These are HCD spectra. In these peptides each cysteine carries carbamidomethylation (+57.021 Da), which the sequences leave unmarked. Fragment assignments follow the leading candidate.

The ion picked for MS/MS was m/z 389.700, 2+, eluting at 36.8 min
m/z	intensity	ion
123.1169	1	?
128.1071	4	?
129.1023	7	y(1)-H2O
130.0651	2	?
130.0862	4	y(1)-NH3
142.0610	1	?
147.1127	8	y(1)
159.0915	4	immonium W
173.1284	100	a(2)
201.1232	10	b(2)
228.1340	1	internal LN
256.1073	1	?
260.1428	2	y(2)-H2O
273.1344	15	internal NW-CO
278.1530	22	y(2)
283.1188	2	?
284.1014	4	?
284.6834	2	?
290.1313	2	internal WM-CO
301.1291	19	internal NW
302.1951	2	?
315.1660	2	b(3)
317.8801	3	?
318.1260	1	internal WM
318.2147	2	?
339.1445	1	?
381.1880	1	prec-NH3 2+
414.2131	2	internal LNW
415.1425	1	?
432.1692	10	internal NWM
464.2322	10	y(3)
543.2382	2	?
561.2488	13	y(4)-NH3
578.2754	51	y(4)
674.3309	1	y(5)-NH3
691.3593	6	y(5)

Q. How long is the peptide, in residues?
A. It has 6 residues.

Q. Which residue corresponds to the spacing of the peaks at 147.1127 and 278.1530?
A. Measured gap 131.0403 versus residue mass 131.0405: a match to methionine (M).

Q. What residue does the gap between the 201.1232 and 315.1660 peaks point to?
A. Spacing 114.0428 -> asparagine (N), residue mass 114.0429.

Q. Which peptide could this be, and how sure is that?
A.
- SLNWMK | 99%

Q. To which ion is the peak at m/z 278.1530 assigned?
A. m/z 278.1530 is identified as y(2), representing the last 2 residues (MK), charge 1+.